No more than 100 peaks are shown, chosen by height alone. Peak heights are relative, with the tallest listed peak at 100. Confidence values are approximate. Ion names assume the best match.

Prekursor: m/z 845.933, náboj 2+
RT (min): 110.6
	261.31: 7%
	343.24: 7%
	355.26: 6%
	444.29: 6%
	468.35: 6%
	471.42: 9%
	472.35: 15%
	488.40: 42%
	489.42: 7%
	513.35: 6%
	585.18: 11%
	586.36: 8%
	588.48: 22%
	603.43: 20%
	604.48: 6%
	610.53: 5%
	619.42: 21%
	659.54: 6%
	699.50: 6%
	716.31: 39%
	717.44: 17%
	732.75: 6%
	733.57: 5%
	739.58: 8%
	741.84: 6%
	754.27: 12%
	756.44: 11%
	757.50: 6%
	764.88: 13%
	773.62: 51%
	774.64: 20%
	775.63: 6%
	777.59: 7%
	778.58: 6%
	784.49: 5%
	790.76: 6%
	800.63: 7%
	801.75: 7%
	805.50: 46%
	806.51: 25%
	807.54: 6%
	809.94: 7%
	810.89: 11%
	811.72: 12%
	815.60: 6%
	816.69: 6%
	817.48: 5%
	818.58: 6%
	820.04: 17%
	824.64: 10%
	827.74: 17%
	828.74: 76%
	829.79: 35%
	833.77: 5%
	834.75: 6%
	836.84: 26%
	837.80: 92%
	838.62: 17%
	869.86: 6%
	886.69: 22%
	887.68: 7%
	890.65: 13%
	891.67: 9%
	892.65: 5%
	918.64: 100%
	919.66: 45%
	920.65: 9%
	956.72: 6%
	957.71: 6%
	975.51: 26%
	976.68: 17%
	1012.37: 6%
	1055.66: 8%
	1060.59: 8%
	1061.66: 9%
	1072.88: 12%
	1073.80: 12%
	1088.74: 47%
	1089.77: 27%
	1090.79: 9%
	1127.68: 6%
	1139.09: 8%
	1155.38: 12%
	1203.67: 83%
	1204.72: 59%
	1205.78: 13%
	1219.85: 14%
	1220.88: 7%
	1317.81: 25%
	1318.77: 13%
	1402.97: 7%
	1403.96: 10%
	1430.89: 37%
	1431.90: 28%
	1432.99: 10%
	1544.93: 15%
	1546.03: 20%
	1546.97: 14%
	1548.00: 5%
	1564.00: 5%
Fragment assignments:
y2: 261.31
y4: 488.40
y5: 603.43
y6: 716.31
y7: 773.62
y8: 886.69
y9: 1072.88
y10: 1219.85
y10^2: 610.53
b2: 343.24
b3: 472.35
b4: 619.42
b5: 805.50
b6: 918.64
b7: 975.51
b8: 1088.74
b9: 1203.67
b10: 1317.81
b11: 1430.89
b12: 1544.93
y4-NH3: 471.42
y6-NH3: 699.50
y7-NH3: 756.44
y9-NH3: 1055.66
b7-H2O: 957.71
a3: 444.29
a5: 777.59
y4 M+1: 489.42
y5 M+1: 604.48
y6 M+1: 717.44
y7-NH3 M+1: 757.50
y7 M+1: 774.64
b5 M+1: 806.51
y8 M+1: 887.68
b6 M+1: 919.66
b7 M+1: 976.68
b8 M+1: 1089.77
b9 M+1: 1204.72
y10 M+1: 1220.88
b10 M+1: 1318.77
b11 M+1: 1431.90
Peptide call: RE(cam)EFWLGLDNLNK [0.40]; (cam)-REEFWLGLDNLNK [0.35]; REE(cam)FWLGLDNLNK [0.15]
The doubt is over which residue is modified.

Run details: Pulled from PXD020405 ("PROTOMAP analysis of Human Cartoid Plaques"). The sample was taken from Homo sapiens. The protein sample was treated with trypsin for digestion. Fragmentation: CID. Low-resolution MS/MS; allow 0.5 m/z on fragment masses.